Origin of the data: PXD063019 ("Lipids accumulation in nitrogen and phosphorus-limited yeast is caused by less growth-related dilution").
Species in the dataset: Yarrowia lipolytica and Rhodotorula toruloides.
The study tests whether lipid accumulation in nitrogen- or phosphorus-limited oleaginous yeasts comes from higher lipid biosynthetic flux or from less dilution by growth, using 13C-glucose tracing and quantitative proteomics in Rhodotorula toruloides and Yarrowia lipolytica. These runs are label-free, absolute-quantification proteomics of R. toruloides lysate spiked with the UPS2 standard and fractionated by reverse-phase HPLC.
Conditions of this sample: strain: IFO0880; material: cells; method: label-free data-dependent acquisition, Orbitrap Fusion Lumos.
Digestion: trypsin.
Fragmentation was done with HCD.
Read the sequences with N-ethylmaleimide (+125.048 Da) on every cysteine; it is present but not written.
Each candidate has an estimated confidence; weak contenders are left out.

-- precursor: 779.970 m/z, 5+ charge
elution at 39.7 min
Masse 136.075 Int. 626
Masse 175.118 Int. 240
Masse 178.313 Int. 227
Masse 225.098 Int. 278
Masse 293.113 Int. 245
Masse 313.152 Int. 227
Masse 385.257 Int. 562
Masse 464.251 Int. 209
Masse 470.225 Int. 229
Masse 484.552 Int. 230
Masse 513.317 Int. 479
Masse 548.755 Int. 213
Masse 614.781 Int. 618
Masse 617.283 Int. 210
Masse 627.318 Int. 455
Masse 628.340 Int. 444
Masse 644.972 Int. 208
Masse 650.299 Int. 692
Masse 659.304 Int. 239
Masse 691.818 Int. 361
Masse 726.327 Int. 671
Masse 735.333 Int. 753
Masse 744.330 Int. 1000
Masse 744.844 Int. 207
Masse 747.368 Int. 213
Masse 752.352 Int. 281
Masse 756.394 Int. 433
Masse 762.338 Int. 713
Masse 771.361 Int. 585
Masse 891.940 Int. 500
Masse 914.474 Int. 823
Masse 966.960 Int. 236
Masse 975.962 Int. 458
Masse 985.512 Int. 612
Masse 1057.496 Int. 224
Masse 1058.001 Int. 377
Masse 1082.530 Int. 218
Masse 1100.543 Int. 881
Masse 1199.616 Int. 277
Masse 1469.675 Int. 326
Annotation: y1 +R (175.118); y3 +PL (385.257); y4 +Q (513.317); y5 +D (628.340); y6 +Q (756.394); y8 +GT (914.474); y9 +A (985.512); y10 +D (1100.543); y11 +V (1199.616); y17(2+) (891.940); b2 +SH (225.098); b12(2+) (614.781); b13(2+) +A (650.299); b15(2+) +TS (744.330); b20(2+) (975.962); b21(2+) +Y (1057.496); y10-H2O (1082.530); y14-H2O(2+) (747.368); b11-H2O(2+) (548.755); b14-H2O(2+) (691.818); b15-H2O (1469.675); b15-H2O(2+) (735.333); b20-H2O(2+) (966.960); int. PSQ (313.152); int. PPPTA (464.251); int. PPPTAY (627.318); Imm-Y (136.075); b21(2+) M+1 (1058.001)
Rank 1: SHHPHSSVSSANATSPPPTAYPSSPSQVDAGTQDQPLR 90%
Molecular formula: C164H251N51O60; Calculated mass: 3894.8157 Da; Backbone bonds with an ion: 15 of 37; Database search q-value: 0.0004; Protein's organism: Rhodotorula toruloides; Neutral mass: 3894.814 Da